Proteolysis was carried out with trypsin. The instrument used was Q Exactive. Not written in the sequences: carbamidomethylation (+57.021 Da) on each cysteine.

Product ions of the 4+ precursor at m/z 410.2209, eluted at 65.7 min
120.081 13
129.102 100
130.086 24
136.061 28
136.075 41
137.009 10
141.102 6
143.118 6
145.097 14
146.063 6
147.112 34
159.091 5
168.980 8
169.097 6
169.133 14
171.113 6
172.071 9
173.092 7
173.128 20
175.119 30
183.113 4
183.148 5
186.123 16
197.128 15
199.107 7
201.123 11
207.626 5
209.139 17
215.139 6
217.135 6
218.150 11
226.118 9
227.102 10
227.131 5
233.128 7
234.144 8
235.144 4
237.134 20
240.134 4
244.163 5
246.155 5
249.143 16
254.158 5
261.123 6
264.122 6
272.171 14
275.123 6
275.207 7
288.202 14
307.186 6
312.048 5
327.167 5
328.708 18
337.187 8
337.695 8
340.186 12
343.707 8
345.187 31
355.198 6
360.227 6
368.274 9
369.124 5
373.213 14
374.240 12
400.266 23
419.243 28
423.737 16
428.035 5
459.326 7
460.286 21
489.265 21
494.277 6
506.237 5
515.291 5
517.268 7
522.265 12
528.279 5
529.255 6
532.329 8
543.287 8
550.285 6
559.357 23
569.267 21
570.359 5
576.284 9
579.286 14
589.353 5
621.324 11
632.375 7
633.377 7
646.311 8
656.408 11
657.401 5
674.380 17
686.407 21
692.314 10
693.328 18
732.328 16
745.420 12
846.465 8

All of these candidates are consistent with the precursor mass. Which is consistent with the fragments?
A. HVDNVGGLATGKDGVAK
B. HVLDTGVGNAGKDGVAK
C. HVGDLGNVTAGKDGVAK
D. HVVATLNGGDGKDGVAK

C, HVGDLGNVTAGKDGVAK. How many b and y ions does each candidate match? 9 for A, 11 for B, 15 for C and 7 for D.

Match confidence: high, 99%
What each peak is: [(147.112, "y1"), (218.150, "y2"), (374.240, "y4"), (489.265, "y5"), (674.380, "y7"), (337.695, "y7++"), (745.420, "y8"), (373.213, "y8++"), (249.143, "y8+++"), (846.465, "y9"), (423.737, "y9++"), (237.134, "b2"), (522.265, "b5"), (579.286, "b6"), (693.328, "b7"), (129.102, "y1-H2O"), (130.086, "y1-NH3"), (201.123, "y2-NH3"), (550.285, "y12-NH3++"), (209.139, "a2")]